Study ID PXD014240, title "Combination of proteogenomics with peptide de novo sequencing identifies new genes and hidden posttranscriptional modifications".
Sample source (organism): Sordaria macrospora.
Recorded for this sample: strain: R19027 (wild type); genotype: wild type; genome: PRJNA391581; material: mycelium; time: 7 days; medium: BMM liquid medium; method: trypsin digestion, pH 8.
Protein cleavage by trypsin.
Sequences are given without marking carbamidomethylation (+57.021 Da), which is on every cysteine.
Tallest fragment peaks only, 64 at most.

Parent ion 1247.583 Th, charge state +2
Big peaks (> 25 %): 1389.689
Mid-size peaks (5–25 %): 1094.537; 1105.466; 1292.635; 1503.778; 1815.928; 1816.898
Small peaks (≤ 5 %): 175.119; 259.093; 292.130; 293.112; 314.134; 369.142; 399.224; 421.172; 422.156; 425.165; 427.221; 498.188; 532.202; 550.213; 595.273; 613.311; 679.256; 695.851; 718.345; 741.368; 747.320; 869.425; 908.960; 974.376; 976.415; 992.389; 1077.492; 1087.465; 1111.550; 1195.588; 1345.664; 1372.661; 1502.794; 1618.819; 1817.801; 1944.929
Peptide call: GAYEEEPTDLPPTPQGAGAGYFAR, 0.99
Mods: none
Calculated monoisotopic mass: 2493.1448 Da
Intensity explained: 77%
Cleavages seen: 13 of 23
Precursor neutral mass: 2493.151 Da
Residues whose order the peaks leave open: G1-Y3, P7-D9, P14-Q15, G16-A17, G18-A19, G20-A23
Fragment assignments:
175.119 → y1 +R
613.311 → y5
741.368 → y7 +GA
869.425 → y9 +GA
1094.537 → y11 +PQ
1195.588 → y12 +T
1292.635 → y13 +P
1389.689 → y14 +P
1944.929 → y19
292.130 → b3 +GAY
421.172 → b4 +E
550.213 → b5 +E
679.256 → b6 +E
992.389 → b9 +PTD
1105.466 → b10 +L
1372.661 → y14-NH3
532.202 → b5-H2O
974.376 → b9-H2O
1087.465 → b10-H2O
259.093 → int. EE
293.112 → int. YE
314.134 → int. PTD
422.156 → int. YEE
427.221 → int. PTDL